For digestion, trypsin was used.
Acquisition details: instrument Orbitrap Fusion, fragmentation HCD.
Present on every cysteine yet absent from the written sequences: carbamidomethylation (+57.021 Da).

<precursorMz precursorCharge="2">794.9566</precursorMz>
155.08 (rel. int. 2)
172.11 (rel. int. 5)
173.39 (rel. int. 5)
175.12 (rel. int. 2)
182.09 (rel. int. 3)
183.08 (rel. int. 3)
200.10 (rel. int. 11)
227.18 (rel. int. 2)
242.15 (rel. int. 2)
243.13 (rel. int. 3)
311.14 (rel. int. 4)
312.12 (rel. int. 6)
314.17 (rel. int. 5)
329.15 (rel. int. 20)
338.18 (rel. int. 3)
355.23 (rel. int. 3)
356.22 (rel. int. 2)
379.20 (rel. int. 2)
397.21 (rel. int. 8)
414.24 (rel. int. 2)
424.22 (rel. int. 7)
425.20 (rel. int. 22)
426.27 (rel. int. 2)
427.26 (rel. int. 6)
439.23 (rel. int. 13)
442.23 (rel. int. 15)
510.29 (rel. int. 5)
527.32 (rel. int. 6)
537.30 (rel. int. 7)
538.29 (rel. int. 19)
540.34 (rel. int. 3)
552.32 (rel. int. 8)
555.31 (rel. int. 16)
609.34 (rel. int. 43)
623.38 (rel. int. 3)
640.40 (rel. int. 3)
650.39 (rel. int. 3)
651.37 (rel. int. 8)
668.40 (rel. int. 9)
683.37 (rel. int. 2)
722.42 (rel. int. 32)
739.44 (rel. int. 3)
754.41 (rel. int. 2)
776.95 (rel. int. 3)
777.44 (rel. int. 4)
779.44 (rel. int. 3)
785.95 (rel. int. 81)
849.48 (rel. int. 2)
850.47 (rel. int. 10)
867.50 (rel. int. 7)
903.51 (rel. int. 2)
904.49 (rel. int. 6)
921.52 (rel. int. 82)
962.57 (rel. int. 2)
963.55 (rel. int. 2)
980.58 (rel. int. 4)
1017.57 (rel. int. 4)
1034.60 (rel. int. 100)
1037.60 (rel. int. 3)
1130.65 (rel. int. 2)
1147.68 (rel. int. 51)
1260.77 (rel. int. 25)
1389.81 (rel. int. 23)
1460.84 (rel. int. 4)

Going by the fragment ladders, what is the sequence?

From precursor m/z 794.9566 and charge 2+, the neutral mass comes to 1587.899 Da.

In the y series, reading runs from the C-terminus and begins at water plus a proton (19.018):
y1 175.12: +156.10 = R
y2 338.18: +163.06 = Y
y3 439.23: +101.05 = T
y4 552.32: +113.09 = L/I
y5 609.34: +57.02 = G
y6 722.42: +113.08 = L/I
y8 921.52: +199.10 = a gap (could be A + Q, in either order)
y9 1034.60: +113.08 = L/I
y10 1147.68: +113.08 = L/I
y11 1260.77: +113.09 = L/I
y12 1389.81: +129.04 = E
y13 1460.84: +71.03 = A
Whole peptide (MH+) minus the last y ion: 128.07 = Q

b ladder (N-terminus first), start = proton (1.007):
b2 200.10: +199.09 = a gap (could be A + Q, in either order)
b3 329.15: +129.05 = E
b4 442.23: +113.08 = L/I
b5 555.31: +113.08 = L/I
b6 668.40: +113.09 = L/I
b8 867.50: +199.10 = a gap (could be A + Q, in either order)
b9 980.58: +113.08 = L/I
b10 1037.60: +57.02 = G

That gives QAELLL{199.10}LGLTYR; these steps do not settle the rest. Leu and Ile weigh the same, so both are written L.

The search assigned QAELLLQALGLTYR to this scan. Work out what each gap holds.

199.10 = QA (calculated 199.096)
Total: 1587.898 Da calculated, 1587.899 Da from the precursor.

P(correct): 99%
What each peak is: y1 (175.12), y2 (338.18), y3 (439.23), y4 (552.32), y5 (609.34), y6 (722.42), y8 (921.52), y9 (1034.60), y10 (1147.68), y11 (1260.77), y12 (1389.81), y13 (1460.84), b2 (200.10), b3 (329.15), b4 (442.23), b5 (555.31), b6 (668.40), b8 (867.50), b9 (980.58), b10 (1037.60), y8-H2O (903.51), y8-NH3 (904.49), y9-NH3 (1017.57), y10-NH3 (1130.65), b2-H2O (182.09), b2-NH3 (183.08), b3-H2O (311.14), b3-NH3 (312.12), b4-H2O (424.22), b4-NH3 (425.20), b5-H2O (537.30), b5-NH3 (538.29), b6-H2O (650.39), b6-NH3 (651.37), b7-NH3 (779.44), b8-H2O (849.48), b8-NH3 (850.47), b9-H2O (962.57), b9-NH3 (963.55), a2 (172.11), a4 (414.24), a5 (527.32), a6 (640.40), parent-H2O²⁺ (785.95), internal LL (227.18), internal LQ (242.15), internal EL (243.13), internal AEL (314.17), internal LLQ (355.23), internal ELL (356.22), internal LLQA (426.27), internal AELL (427.26)